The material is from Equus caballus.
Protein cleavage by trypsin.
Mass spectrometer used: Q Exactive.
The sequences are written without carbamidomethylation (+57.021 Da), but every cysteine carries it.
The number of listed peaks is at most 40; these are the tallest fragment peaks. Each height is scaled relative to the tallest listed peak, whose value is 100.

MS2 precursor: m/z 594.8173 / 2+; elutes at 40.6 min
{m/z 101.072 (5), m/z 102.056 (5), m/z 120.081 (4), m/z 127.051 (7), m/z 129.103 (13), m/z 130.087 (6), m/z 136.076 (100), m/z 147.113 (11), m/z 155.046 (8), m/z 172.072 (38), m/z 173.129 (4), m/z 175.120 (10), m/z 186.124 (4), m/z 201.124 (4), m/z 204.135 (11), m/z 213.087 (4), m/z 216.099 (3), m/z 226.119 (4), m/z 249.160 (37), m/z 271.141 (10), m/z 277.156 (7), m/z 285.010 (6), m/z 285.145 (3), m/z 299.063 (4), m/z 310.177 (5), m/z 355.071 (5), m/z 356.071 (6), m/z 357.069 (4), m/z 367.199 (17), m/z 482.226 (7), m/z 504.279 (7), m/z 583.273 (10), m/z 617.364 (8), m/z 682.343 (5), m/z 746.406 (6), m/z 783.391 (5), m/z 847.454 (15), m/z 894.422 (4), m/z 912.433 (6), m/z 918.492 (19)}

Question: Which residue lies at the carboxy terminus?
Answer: R = arginine.

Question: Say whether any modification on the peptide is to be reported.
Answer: No reportable modification.

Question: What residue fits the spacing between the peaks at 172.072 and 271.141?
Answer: A difference of 99.069 is observed; it matches valine (V), residue mass 99.068.

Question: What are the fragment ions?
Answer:
102.06 imm. E
155.05 b2-17
172.07 b2
175.12 y1
271.14 b3
504.28 y4
617.36 y5
746.41 y6
847.45 y7
918.49 y8

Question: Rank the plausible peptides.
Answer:
1. GNVATEISIER (99%)
Probably mixed in: YLQTVTDYGK/2 at m/z 594.30, with y1 147.11, y2 204.14, b2 277.16, y3 367.20, y4 482.23, y5 583.27, y6 682.34, y7 783.39